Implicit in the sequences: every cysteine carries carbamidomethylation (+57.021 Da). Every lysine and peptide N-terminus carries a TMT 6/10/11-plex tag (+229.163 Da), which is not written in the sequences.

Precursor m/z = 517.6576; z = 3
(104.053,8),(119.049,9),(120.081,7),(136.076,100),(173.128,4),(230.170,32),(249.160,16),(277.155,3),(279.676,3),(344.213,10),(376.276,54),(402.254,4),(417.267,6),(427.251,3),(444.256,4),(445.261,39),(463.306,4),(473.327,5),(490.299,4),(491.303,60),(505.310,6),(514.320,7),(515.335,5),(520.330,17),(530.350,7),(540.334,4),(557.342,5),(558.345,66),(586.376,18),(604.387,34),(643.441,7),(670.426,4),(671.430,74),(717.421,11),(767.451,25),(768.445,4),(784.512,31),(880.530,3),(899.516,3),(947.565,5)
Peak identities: 376.276 is y(1)+, 491.303 is y(2)+, 604.387 is y(3)+, 767.451 is y(4)+, 880.530 is y(5)+, 344.213 is b(1)+, 445.261 is b(2)+, 558.345 is b(3)+, 671.430 is b(4)+, 784.512 is b(5)+, 586.376 is y(3)-H2O+, 427.251 is b(2)-H2O+, 540.334 is b(3)-H2O+, 417.267 is a(2)+, 530.350 is a(3)+, 249.160 is internal IY-CO, 277.155 is internal IY, 136.076 is immonium Y, 230.170 is intact tag
Peptide matches:
  NTLIIYLDK	99%
Molecular formula: C67[13C]8H125N13[15N]2O19; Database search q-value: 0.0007; Observed mass: 1549.951 Da; Order taken from the database: none

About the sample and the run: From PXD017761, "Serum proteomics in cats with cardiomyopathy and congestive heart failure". The biological source of the sample is Felis catus. Experimental condition: material: serum. The sample was digested using trypsin. Data were collected on Q Exactive.